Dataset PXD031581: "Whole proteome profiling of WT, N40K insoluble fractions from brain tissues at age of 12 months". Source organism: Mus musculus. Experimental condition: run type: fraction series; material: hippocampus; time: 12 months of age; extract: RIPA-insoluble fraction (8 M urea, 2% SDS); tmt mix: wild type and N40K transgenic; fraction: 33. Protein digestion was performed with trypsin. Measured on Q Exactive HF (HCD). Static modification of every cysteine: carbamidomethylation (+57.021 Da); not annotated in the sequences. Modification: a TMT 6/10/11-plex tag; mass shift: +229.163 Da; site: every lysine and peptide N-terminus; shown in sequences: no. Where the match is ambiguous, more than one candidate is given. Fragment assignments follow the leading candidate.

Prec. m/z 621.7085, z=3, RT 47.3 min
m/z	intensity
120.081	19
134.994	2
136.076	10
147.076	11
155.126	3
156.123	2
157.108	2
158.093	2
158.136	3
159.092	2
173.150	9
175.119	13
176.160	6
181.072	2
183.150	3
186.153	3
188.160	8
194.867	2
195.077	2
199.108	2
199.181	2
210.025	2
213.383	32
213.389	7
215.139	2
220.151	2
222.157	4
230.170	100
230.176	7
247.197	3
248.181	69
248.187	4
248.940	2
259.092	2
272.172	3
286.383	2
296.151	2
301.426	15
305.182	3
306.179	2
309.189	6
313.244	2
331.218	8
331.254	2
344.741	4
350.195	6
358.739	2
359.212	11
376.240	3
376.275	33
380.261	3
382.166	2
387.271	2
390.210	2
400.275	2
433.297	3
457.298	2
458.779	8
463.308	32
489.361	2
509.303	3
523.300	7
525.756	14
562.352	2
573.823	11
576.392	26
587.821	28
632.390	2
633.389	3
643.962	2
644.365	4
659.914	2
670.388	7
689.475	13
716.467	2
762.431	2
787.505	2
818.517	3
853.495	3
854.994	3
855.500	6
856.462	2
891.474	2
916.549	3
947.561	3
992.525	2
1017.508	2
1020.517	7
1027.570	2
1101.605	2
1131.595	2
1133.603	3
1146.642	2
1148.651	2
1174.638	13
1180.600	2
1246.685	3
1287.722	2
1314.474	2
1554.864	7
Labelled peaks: 376.28 -> y1 +K, 463.31 -> y2 +S, 576.39 -> y3 +L, 689.48 -> y4 +L, 818.52 -> y5 +E, 947.56 -> y6 +E, 359.21 -> b1 +E, 716.47 -> b2 +K, 358.74 -> b2(2+), 787.51 -> b3 +A, 916.55 -> b4 +E, 458.78 -> b4(2+), 523.30 -> b5(2+) +E, 1174.64 -> b6 +E, 587.82 -> b6(2+), 1287.72 -> b7 +L, 644.37 -> b7(2+), 331.22 -> a1, 1146.64 -> a6, 230.17 -> cleaved tag
Potential peptides:
* EKAEEELLSK | secure, 99%
Modified residues: only the fixed ones | Elemental formula: C74[13C]12H146N15[15N]3O26 | Calculated monoisotopic mass: 1862.0969 Da | Precursor error: +3.6 ppm | Matched intensity: 43% | Bonds covered: 9 of 9 | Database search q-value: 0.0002 | From protein: MAP7 domain-containing protein 2 (Map7d2, A2AG50) | Order not shown by the fragments: none